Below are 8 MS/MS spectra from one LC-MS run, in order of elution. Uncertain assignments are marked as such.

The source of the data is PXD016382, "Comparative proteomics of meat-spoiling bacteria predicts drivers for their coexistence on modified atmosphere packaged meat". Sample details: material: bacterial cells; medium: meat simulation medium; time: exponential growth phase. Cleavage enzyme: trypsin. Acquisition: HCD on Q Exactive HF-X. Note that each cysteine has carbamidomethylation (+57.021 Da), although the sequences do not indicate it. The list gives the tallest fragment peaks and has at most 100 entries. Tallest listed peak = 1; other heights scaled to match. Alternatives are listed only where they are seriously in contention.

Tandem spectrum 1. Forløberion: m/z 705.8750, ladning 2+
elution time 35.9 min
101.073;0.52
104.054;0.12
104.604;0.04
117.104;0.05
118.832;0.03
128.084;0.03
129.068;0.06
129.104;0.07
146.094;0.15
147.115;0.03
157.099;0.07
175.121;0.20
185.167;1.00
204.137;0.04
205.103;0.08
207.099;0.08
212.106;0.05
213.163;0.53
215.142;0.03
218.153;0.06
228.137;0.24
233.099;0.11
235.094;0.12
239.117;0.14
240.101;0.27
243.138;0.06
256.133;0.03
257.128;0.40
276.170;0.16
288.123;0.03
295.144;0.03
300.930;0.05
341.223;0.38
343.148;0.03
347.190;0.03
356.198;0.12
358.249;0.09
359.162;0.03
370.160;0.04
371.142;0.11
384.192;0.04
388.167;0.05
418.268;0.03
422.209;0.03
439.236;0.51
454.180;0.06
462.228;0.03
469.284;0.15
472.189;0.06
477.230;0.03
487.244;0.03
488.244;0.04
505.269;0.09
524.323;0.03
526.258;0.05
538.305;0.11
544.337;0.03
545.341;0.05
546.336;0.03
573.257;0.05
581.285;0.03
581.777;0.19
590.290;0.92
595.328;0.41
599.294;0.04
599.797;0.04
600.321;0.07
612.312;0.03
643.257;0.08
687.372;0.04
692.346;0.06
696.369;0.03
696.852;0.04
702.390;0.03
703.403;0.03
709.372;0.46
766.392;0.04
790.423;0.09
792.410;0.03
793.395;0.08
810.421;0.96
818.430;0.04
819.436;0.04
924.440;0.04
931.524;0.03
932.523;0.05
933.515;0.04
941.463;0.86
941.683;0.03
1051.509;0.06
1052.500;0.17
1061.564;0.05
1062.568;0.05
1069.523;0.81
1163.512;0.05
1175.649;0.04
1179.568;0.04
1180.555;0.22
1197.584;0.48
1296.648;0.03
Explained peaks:
- y1, 175.121
- y2, 276.170
- y3, 439.236
- y4, 538.305
- y5, 595.328
- y6, 709.372
- y7, 810.421
- y8, 941.463
- y9, 1069.523
- y10, 1197.584
- y10++, 599.294
- y11, 1296.648
- b2, 213.163
- b3, 341.223
- b4, 469.284
- b5, 600.321
- y3-NH3, 422.209
- y6-NH3, 692.346
- y7-H2O, 792.410
- y7-NH3, 793.395
- y8-NH3, 924.440
- y8-H2O++, 462.228
- y9-H2O, 1051.509
- y9-NH3, 1052.500
- y9-H2O++, 526.258
- y10-H2O, 1179.568
- y10-NH3, 1180.555
- y10-H2O++, 590.290
- a2, 185.167
- prec-H2O++, 696.369
- GV-CO internal, 129.104
- GV internal, 157.099
- MT-CO internal, 205.103
- VQ internal, 228.137
- MT internal, 233.099
- QQ internal, 257.128
- VQQ internal, 356.198
- QQM internal, 388.167
- Imm-Q, 101.073
- Imm-M, 104.054
- y10++ isotope, 599.797
Likeliest peptide: IVQQMTNGVYTR picked at isotope +1 (confident, 99%)
Modifications: none; Species: Carnobacterium divergens

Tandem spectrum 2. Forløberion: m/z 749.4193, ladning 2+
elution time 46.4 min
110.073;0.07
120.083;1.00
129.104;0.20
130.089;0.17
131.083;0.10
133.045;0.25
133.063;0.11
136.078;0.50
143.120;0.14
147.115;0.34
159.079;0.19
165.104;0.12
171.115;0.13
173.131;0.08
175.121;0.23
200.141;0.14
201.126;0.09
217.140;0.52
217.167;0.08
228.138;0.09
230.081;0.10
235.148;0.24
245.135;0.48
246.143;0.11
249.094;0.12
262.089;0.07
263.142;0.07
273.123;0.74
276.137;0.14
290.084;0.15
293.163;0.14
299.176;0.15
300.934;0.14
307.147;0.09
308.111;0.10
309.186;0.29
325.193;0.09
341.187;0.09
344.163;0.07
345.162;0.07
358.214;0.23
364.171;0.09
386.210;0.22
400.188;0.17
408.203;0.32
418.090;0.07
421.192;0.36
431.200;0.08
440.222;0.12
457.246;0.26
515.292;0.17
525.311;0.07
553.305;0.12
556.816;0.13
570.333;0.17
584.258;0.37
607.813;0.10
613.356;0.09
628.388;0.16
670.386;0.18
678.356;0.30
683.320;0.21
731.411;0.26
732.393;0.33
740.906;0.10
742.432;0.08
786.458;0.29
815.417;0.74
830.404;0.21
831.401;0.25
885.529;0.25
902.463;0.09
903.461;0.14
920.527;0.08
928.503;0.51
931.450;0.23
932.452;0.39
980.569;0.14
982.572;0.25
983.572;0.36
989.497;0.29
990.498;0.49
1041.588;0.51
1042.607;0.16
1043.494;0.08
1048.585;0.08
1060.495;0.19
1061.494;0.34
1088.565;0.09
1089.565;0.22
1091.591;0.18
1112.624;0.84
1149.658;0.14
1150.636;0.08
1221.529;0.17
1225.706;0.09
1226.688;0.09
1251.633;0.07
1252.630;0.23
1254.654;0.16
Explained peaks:
- y1, 147.115
- y5, 515.292
- y6, 678.356
- y7, 815.417
- y8, 928.503
- y9, 1041.588
- y10, 1112.624
- y10++, 556.816
- y11, 1225.706
- y11++, 613.356
- y12++, 670.386
- b2, 159.079
- b3, 273.123
- b4, 386.210
- b5, 457.246
- b6, 570.333
- y1-H2O, 129.104
- y1-NH3, 130.089
- b5-NH3, 440.222
- b6-NH3, 553.305
- a2, 131.083
- a4, 358.214
- prec-NH3++, 740.906
- ANI internal, 299.176
- Imm-H, 110.073
- Imm-Y, 136.078
Likeliest peptide: SANIALIHYT[Dehydrated]DGIK (possible, 60%); or SANIALIHYTD[Dehydrated]GIK (unlikely, 30%)
The site of the modification is ambiguous.

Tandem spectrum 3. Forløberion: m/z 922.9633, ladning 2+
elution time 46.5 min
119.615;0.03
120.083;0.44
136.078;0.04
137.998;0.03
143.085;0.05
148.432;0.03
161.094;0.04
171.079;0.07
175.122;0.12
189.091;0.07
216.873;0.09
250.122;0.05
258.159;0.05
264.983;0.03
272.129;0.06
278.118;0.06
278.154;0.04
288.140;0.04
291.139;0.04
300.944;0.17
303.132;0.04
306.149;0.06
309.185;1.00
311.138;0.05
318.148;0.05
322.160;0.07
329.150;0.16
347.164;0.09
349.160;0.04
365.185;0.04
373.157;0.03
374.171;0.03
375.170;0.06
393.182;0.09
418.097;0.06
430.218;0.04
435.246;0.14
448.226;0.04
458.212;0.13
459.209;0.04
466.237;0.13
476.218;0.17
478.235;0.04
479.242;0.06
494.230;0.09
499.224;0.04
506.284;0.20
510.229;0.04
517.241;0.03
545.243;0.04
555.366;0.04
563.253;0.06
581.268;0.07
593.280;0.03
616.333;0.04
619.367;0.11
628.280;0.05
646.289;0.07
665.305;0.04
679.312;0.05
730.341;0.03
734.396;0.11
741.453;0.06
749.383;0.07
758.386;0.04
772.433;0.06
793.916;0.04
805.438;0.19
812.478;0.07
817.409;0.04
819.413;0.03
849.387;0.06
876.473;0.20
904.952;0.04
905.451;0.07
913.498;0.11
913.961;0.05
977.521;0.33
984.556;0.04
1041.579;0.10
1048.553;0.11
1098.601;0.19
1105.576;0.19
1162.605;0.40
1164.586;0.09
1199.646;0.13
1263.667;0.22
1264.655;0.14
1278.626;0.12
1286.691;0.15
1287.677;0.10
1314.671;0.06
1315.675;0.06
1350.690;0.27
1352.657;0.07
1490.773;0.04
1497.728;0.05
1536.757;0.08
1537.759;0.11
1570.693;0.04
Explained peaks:
- y1, 175.122
- y2, 322.160
- y3, 435.246
- y4, 506.284
- y5, 619.367
- y6, 734.396
- y7, 805.438
- y8, 876.473
- y9, 977.521
- y10, 1048.553
- y11, 1105.576
- y12, 1162.605
- y13, 1263.667
- y14, 1350.690
- y15++, 749.383
- b2, 189.091
- b4, 347.164
- b5, 494.230
- b6, 581.268
- y2-CH4SO, 258.159
- y5-CH4SO, 555.366
- y8-CH4SO, 812.478
- y10-CH4SO, 984.556
- y11-CH4SO, 1041.579
- y12-CH4SO, 1098.601
- y14-CH4SO, 1286.691
- y16-CH4SO, 1490.773
- y16-H2O, 1536.757
- y16-NH3, 1537.759
- y17-H2O++, 819.413
- b2-H2O, 171.079
- b3-H2O, 272.129
- b4-H2O, 329.150
- b5-H2O, 476.218
- b6-H2O, 563.253
- b10-H2O, 849.387
- a2, 161.094
- a5, 466.237
- prec-NH3++, 913.961
- AA internal, 143.085
- TGF-H2O internal, 288.140
- STGG internal, 303.132
- TGF internal, 306.149
- STGF internal, 393.182
- Imm-F, 120.083
Likeliest peptide: TSTGFSTGGATAADIALM[Oxidation]R picked at isotope +1 (confident, 99%)
Modifications: oxidation on M18; Species: Carnobacterium divergens

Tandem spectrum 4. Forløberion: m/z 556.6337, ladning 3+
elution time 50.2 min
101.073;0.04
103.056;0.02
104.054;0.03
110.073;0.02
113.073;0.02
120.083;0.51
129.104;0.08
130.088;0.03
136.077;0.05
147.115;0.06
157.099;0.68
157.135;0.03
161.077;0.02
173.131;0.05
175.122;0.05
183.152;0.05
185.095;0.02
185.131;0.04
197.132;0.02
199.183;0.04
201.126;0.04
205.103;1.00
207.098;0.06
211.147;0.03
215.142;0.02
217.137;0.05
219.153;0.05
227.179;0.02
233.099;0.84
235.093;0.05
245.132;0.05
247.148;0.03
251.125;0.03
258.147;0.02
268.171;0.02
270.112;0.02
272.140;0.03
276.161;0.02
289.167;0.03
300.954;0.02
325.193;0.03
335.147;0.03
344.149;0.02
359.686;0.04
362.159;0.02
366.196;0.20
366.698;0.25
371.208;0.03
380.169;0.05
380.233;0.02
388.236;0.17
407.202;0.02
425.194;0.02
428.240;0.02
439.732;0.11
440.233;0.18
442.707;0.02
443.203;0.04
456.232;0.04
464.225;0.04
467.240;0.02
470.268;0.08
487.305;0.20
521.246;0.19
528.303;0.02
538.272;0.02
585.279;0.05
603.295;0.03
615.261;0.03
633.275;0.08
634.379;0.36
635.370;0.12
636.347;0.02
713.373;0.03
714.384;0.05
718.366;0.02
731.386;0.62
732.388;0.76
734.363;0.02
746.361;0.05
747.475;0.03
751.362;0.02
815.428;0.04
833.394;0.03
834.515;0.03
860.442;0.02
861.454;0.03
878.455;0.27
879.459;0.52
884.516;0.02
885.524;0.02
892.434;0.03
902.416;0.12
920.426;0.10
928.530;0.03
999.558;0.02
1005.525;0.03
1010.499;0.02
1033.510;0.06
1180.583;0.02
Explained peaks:
- y1, 175.122
- y2, 289.167
- y3, 388.236
- y4, 487.305
- y5, 634.379
- b5, 633.275
- b6, 746.361
- b7, 833.394
- b8, 920.426
- b9, 1033.510
- b10, 1180.583
- y2-NH3, 272.140
- y3-NH3, 371.208
- b5-H2O, 615.261
- b8-H2O, 902.416
- a6, 718.366
- a8, 892.434
- Imm-M, 104.054
- Imm-F, 120.083
Likeliest peptide: MREESISSIFVVNR picked at isotope +1 (confident, 99%)
Modifications: none

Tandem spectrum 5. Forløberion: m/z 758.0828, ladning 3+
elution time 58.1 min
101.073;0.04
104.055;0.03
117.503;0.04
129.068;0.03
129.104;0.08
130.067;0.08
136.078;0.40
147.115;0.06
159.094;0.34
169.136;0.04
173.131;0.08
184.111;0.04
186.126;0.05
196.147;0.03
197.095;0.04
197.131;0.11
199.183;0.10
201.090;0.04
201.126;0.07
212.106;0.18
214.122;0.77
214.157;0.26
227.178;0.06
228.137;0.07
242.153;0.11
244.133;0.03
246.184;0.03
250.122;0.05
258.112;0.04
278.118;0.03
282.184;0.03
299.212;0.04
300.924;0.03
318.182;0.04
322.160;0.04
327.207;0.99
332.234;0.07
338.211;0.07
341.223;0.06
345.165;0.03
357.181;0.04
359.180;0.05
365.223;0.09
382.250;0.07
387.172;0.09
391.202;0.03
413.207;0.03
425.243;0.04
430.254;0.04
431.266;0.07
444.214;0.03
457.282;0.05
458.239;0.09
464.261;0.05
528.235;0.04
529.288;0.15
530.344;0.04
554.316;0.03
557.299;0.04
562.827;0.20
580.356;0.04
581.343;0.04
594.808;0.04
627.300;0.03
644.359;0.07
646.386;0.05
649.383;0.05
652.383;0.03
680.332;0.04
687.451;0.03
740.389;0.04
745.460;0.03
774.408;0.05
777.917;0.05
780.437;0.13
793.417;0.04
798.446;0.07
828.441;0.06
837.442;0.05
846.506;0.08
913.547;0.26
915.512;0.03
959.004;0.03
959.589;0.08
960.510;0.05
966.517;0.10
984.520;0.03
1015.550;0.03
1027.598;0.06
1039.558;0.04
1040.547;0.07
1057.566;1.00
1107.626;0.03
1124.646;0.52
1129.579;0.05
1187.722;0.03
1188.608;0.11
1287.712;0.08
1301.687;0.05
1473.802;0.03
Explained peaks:
- y1, 147.115
- y3, 332.234
- y6, 687.451
- y8, 913.547
- y8++, 457.282
- y9, 1027.598
- y10, 1124.646
- y10++, 562.827
- y11, 1287.712
- y11++, 644.359
- y12, 1473.802
- y14++, 837.442
- y17++, 959.004
- y18++, 1015.550
- b2, 242.153
- b8, 798.446
- b9, 984.520
- y1-H2O, 129.104
- y10-NH3, 1107.626
- y10-NH3++, 554.316
- y13-NH3++, 793.417
- y14-H2O++, 828.441
- b3-NH3, 338.211
- b4-NH3, 425.243
- b6-H2O, 580.356
- b6-NH3, 581.343
- b8-H2O, 780.437
- b9-H2O, 966.517
- b10-H2O, 1129.579
- a1, 101.073
- a2, 214.157
- GVA internal, 228.137
- SGV internal, 244.133
- IGK internal, 299.212
- GVAE internal, 357.181
- AEW internal, 387.172
- PNPEEL internal, 680.332
- Imm-Y, 136.078
- Imm-W, 159.094
Likeliest peptide: QILSGVAEWYPNPEELIGKK picked at isotope +1 (confident, 99%)
Modifications: none; Species: Carnobacterium divergens

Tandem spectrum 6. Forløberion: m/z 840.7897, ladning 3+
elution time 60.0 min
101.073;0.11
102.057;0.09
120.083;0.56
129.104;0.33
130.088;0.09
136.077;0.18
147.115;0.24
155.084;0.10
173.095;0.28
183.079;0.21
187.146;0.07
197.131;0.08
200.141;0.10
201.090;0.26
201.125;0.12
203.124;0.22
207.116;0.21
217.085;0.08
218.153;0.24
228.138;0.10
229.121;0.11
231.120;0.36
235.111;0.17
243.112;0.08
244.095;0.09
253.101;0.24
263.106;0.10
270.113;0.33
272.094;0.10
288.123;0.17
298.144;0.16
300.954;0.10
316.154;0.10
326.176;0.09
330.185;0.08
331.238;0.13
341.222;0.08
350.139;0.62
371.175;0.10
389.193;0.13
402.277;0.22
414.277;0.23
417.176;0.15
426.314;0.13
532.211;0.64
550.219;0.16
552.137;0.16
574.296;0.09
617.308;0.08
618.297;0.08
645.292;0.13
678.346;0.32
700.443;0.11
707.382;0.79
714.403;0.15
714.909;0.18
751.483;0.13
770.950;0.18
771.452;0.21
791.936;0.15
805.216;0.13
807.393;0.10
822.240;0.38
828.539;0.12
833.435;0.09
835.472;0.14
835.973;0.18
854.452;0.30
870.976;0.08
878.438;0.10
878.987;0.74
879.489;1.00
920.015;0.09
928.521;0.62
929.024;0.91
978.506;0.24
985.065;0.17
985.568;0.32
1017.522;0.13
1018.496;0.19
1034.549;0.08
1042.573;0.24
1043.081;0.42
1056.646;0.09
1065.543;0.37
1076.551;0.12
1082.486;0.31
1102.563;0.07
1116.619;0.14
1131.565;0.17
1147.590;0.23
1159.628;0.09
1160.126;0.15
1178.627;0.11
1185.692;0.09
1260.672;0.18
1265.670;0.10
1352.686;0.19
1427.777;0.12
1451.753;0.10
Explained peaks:
- y1, 147.115
- y2, 218.153
- y3, 331.238
- y4, 402.277
- y7, 700.443
- y8, 828.539
- y10, 1056.646
- y11, 1185.692
- y13++, 714.403
- y14++, 770.950
- y15++, 835.472
- y16++, 878.987
- y17++, 928.521
- y18++, 985.065
- y19++, 1042.573
- y21++, 1159.628
- b2, 201.090
- b3, 288.123
- b5, 550.219
- y1-H2O, 129.104
- y1-NH3, 130.088
- y2-H2O, 200.141
- y2-NH3, 201.125
- y17-NH3++, 920.015
- b2-H2O, 183.079
- b3-H2O, 270.113
- b4-H2O, 417.176
- b5-H2O, 532.211
- b6-H2O, 645.292
- a1, 102.057
- a2, 173.095
- VSE-H2O internal, 298.144
- VSE internal, 316.154
- SFD internal, 350.139
- Imm-Q, 101.073
- Imm-F, 120.083
- y13++ isotope, 714.909
- y14++ isotope, 771.452
- y15++ isotope, 835.973
- y16++ isotope, 879.489
- y17++ isotope, 929.024
- y18++ isotope, 985.568
- y19++ isotope, 1043.081
- y21++ isotope, 1160.126
Likeliest peptide: EASFDIVSEINQEEVKNAIALAK picked at isotope +2 (confident, 99%)
Modifications: none

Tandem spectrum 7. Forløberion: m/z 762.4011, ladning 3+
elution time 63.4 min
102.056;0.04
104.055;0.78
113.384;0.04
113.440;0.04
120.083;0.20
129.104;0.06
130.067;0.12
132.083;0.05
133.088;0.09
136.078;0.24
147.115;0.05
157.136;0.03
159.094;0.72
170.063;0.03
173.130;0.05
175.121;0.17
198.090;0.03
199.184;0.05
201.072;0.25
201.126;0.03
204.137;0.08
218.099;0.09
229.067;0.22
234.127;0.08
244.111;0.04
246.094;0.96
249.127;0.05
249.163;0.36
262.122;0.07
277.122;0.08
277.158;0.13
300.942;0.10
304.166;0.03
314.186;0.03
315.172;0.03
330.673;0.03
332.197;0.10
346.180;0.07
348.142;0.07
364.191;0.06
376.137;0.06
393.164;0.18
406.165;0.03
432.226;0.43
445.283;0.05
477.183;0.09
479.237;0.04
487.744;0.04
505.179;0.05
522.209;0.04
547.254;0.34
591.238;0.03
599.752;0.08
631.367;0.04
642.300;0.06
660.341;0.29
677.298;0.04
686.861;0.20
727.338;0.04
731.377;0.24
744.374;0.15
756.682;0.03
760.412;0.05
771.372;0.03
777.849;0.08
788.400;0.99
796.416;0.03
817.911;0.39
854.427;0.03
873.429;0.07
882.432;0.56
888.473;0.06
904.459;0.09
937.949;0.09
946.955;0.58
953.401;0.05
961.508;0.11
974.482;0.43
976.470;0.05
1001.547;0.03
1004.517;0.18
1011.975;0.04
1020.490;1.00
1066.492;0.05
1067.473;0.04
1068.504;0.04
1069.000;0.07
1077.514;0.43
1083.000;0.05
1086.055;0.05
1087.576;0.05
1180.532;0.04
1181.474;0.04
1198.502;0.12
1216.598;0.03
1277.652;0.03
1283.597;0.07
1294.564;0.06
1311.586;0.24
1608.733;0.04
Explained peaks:
- y1, 147.115
- y2, 204.137
- y3, 332.197
- y4, 445.283
- y5, 631.367
- y6, 760.412
- y7, 888.473
- y8, 1001.547
- y10, 1277.652
- y13++, 796.416
- y15++, 904.459
- y17++, 1004.517
- y18++, 1086.055
- b2, 277.158
- b3, 364.191
- y1-H2O, 129.104
- y3-H2O, 314.186
- y3-NH3, 315.172
- y18-NH3++, 1077.514
- b3-H2O, 346.180
- a2, 249.163
- Imm-E, 102.056
- Imm-F, 120.083
- Imm-Y, 136.078
- Imm-W, 159.094
Likeliest peptide: IYSITDEGKEFLQEWIQGK picked at isotope +1 (confident, 99%)
Modifications: none

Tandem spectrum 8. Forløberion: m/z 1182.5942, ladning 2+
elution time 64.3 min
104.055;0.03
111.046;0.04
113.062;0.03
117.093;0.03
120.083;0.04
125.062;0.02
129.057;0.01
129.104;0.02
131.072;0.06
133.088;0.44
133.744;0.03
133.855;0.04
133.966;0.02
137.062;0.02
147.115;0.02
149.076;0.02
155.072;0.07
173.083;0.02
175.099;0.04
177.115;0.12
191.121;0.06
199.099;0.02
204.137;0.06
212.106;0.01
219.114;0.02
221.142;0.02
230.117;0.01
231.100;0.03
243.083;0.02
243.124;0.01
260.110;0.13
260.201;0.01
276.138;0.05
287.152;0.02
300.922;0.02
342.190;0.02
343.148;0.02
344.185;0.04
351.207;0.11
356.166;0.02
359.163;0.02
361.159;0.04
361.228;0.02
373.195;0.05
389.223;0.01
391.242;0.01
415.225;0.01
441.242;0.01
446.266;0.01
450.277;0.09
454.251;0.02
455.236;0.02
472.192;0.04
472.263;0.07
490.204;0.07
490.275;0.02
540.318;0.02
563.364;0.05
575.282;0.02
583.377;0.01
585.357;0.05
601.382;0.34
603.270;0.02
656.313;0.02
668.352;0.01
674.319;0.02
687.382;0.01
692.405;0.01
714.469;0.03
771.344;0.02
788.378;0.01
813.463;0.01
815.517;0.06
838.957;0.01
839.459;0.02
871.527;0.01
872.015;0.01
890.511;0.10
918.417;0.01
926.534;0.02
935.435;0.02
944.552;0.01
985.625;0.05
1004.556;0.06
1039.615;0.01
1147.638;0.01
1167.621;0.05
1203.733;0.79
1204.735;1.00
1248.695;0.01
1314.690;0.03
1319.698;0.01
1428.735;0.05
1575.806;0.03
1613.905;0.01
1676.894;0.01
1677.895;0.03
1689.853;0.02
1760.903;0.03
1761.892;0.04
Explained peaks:
- y1, 147.115
- y2, 204.137
- y3, 351.207
- y4, 450.277
- y5, 563.364
- y6, 692.405
- y8, 890.511
- y9, 1004.556
- y10, 1167.621
- y11, 1314.690
- y12, 1428.735
- y13, 1575.806
- y14, 1689.853
- b2, 260.110
- b3, 361.159
- b4, 490.204
- b7, 788.378
- b8, 935.435
- y1-H2O, 129.104
- b2-NH3, 243.083
- b3-H2O, 343.148
- b4-H2O, 472.192
- b6-H2O, 656.313
- b7-NH3, 771.344
- b8-NH3, 918.417
- TEI internal, 344.185
- QTE internal, 359.163
- TEIA internal, 415.225
- PTEI internal, 441.242
- PTEIVF internal, 687.382
- Imm-M, 104.055
- Imm-F, 120.083
Likeliest peptide: MQTEIANFNFYNPTEIVFGK picked at isotope +1 (confident, 99%)
Modifications: none; Species: Carnobacterium divergens